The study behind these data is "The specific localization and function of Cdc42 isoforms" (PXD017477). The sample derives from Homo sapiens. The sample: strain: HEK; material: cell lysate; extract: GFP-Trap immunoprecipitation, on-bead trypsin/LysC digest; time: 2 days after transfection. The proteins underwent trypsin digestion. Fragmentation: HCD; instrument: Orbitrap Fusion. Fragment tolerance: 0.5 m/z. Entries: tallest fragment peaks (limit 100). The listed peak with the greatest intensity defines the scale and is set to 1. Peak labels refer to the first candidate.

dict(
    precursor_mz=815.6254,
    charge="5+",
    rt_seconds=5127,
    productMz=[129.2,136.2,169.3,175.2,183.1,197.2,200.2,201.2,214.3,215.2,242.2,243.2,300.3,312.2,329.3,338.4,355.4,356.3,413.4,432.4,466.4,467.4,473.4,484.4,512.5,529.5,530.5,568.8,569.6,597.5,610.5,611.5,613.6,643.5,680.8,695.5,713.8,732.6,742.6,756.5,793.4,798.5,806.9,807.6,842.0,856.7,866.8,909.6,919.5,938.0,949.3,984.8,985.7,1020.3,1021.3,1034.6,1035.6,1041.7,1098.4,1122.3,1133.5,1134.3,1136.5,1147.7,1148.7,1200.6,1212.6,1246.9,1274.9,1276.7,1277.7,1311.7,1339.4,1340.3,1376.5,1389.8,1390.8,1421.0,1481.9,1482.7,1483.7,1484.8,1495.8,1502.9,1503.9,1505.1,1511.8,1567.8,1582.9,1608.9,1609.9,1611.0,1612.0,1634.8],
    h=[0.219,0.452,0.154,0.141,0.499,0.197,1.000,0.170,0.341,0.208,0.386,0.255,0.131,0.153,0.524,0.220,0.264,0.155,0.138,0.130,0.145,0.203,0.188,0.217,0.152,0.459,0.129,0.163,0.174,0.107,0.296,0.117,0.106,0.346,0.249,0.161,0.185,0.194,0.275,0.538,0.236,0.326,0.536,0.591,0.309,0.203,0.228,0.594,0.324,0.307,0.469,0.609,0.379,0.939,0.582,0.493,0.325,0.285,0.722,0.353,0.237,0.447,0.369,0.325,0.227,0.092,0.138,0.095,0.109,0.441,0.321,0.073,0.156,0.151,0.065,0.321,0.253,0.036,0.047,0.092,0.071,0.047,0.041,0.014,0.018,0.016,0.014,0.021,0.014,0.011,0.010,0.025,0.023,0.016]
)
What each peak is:
175.2: y1 +R
473.4: y4 +AVQ
610.5: y5 +H
1482.7: y13
856.7: y15++ +TK
949.3: y17++ +AN
984.8: y18++ +A
1020.3: y19++ +A
1098.4: y21++ +GV
732.6: y21+++
1133.5: y22++ +A
756.5: y22+++
1311.7: y25++ +EVQ
1376.5: y26++ +E
1122.3: y31+++
200.2: b2 +AQ
329.3: b3 +E
1495.8: y28-H2O++
312.2: b3-NH3
611.5: y5 isotope
1483.7: y13 isotope
Possible peptides:
1. AQELGLVELLEKEEVQAGVAAANTKGDQEQAMLHAVQR	0.99
Modifications: none
Monoisotopic mass: 4073.0852 Da
Mass error: +1.3 ppm
Explained intensity: 30%
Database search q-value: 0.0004
Protein match: Ras GTPase-activating-like protein IQGAP3 (IQGAP3, Q86VI3)
Position in protein: 346-383
Organism: Homo sapiens
Measured neutral mass: 4073.091 Da